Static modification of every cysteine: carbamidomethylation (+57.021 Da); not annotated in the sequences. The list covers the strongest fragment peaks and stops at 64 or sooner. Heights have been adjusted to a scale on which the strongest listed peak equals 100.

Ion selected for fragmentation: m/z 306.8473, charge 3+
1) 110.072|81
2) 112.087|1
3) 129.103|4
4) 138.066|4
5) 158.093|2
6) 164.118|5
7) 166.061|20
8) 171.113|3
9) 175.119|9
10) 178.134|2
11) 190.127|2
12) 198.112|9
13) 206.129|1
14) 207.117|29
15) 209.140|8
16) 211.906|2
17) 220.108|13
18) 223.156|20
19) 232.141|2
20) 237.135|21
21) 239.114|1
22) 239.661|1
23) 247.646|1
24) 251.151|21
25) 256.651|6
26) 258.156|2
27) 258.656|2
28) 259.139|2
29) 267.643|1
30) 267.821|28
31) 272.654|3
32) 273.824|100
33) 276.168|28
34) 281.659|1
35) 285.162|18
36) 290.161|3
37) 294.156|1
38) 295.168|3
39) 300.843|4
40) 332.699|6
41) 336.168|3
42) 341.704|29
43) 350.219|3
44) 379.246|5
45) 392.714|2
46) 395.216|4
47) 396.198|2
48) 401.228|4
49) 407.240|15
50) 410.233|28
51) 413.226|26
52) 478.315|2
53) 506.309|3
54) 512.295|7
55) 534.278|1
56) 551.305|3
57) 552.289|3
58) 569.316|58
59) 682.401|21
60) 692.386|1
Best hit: VHLGVHTR, confident
Mods: none
Error: +0.6 ppm
Intensity explained: 85%
Cleavages seen: 7 of 7
Source protein: Zinc finger protein 227 (ZNF227, Q86WZ6)
Assigned peaks: y7+++ = 273.82 | imm H = 110.07 | y5+ = 569.32 | y6++ = 341.70 | y3++ = 207.12 | y2+ = 276.17 | y7++ = 410.23 | y3+ = 413.23 | b2+ = 237.14 | HL internal = 251.15 | y6+ = 682.40 | HL-CO internal = 223.16 | y5++ = 285.16 | b4+ = 407.24 | y3-H2O++ = 198.11 | y1+ = 175.12 | a2+ = 209.14 | y4+ = 512.30 | y6-H2O++ = 332.70 | y4++ = 256.65 | a4+ = 379.25 | prec-H2O+++ = 300.84 | y7-H2O++ = 401.23 | y3-H2O+ = 395.22 | LG internal = 171.11 | b5+ = 506.31 | y5-H2O+ = 551.31 | b3+ = 350.22 | y5-NH3+ = 552.29 | y2-H2O+ = 258.16 | y3-NH3+ = 396.20 | y2-NH3+ = 259.14 | a5+ = 478.32 | y1-NH3+ = 158.09 | y4-H2O++ = 247.65 | imm R-NH3 = 112.09 | GVH internal = 294.16 | HT internal = 239.11

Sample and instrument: The analysed material came from Homo sapiens. Sample details: strain: U2OS; material: cells; method: Q Exactive HF; fraction: F5. Cleaved with trypsin. Fragmentation type: HCD.